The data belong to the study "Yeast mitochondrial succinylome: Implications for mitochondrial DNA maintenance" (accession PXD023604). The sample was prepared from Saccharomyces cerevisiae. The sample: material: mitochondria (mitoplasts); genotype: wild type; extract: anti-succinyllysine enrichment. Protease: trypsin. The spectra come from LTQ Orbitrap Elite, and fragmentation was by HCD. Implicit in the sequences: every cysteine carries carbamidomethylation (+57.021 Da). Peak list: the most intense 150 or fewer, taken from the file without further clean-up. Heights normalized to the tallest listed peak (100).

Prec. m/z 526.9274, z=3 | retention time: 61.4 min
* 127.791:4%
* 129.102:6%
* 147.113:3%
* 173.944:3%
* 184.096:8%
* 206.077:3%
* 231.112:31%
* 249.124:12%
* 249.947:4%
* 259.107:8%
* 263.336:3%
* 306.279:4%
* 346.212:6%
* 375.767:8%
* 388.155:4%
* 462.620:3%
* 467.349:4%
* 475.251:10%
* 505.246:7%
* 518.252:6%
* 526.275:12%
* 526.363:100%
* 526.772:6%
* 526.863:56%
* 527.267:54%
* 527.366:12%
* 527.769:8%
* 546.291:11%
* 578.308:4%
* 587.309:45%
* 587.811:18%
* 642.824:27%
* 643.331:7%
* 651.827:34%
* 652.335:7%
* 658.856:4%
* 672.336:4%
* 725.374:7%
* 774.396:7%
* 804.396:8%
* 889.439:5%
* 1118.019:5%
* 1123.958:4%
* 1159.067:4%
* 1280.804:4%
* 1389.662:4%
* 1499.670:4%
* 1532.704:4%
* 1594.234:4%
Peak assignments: y1-H2O 129.102; y1 147.113; a2 249.124; b2-H2O 259.107; y3 346.212; b3-H2O 388.155; y4 475.251; y5 546.291; y10-H2O 2+ 578.308; y10 2+ 587.309; y10 2+ M+1 587.811; y11-H2O 2+ 642.824; y11-H2O 2+ M+1 643.331; y11 2+ 651.827; b6-H2O 672.336; y12 2+ 725.374; y6 774.396; y7 889.439
Possible identities:
1. EFEGKVDK(succ)AEAQK [99%]
Error: +1.9 ppm
Intensity explained: 36%
Bond coverage: 9 of 12
Protein: Import motor subunit, mitochondrial (SSC1, P0CS90)
Taxon: Saccharomyces cerevisiae
Measured neutral mass: 1577.760 Da
Stretches of unproven order: G4-V6, A11-Q12